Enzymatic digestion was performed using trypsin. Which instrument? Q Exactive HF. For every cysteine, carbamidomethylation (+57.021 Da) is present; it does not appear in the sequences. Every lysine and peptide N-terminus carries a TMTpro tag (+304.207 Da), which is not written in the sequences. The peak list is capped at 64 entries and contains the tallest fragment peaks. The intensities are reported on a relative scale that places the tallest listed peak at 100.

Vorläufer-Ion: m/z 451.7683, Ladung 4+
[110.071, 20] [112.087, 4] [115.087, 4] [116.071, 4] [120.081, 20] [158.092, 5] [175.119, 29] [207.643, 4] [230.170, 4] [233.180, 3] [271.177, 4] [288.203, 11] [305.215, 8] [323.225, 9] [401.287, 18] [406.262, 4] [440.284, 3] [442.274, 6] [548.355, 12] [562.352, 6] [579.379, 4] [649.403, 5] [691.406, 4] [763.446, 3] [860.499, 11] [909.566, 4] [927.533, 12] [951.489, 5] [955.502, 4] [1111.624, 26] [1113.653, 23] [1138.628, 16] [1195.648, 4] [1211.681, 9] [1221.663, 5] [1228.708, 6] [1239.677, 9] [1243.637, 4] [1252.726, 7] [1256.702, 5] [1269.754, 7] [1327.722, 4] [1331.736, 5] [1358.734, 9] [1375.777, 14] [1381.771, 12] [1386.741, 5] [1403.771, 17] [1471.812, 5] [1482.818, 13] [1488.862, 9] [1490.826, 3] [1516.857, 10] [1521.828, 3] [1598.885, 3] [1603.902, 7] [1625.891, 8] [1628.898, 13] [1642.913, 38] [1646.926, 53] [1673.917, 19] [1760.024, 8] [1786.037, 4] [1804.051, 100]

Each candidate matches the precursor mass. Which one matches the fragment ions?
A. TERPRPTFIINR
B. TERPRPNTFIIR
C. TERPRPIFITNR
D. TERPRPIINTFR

TERPRPNTFIIR (B). Totals of matched b and y ions: 7 for A, 14 for B, 7 for C and 7 for D.

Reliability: high, 99%
Fragment matches: [(112.087, "Imm-R-NH3"), (120.081, "Imm-F"), (158.092, "y1-NH3"), (175.119, "y1"), (271.177, "y2-NH3"), (288.203, "y2"), (305.215, "tag ion"), (401.287, "y3"), (406.262, "b1"), (548.355, "y4"), (649.403, "y5"), (691.406, "b3"), (763.446, "y6"), (860.499, "y7"), (927.533, "b5-NH3"), (1113.653, "y9"), (1138.628, "b7-NH3"), (1228.708, "a8"), (1239.677, "b8-NH3"), (1252.726, "y10-NH3"), (1256.702, "b8"), (1269.754, "y10"), (1375.777, "a9"), (1381.771, "y11-NH3"), (1386.741, "b9-NH3"), (1403.771, "b9"), (1488.862, "a10"), (1516.857, "b10"), (1804.051, "parent")]